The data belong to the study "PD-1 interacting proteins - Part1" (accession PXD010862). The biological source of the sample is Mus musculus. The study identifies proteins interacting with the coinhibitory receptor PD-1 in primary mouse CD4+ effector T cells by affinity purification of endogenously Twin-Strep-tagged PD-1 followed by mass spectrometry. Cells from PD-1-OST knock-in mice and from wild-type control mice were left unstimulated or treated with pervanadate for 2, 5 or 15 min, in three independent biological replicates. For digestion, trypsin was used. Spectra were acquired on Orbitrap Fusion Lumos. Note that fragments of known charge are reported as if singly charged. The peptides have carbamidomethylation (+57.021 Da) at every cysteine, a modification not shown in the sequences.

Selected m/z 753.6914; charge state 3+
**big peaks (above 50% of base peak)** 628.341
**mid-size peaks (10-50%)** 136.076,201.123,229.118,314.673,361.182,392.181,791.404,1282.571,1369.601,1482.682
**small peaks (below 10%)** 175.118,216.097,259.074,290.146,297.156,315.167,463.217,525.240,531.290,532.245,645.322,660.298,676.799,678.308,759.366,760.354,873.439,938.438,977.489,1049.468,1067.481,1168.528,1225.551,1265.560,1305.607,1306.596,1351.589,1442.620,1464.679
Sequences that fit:
1. DLYANTVLSGGTT[+27.9949]M[+15.9949]YPGIADR | about even
2. DLYANTVLSGGTT[+27.9949]M[+15.9949]YPGLADR | about even
The sequence fits with Ile and with Leu.
Measured neutral mass: 2258.052 Da
Interpreted peaks, taking the likeliest candidate: y6 628.34 | y7 791.40 | y13 1369.60 | a2 201.12 | immonium Y 136.08 | y14 1482.68 | b2 229.12 | b3 392.18 | y12 1282.57 | y3 361.18 | y6 2+ 314.67 | y8 938.44 | y5 531.29 | y9 1067.48 | y1 175.12 | b7-H2O 759.37 | y14-H2O 1464.68 | b6 678.31 | y13-H2O 1351.59 | y11 1225.55 | b8-NH3 873.44 | y2 290.15 | b6-H2O 660.30 | b7-NH3 760.35 | b4 463.22 | y9-H2O 1049.47 | y13-CH4SO 1305.61 | y9-H2O 2+ 525.24 | int NT 216.10 | b9 977.49 | int NTV-H2O 297.16 | y10 1168.53 | int NTV 315.17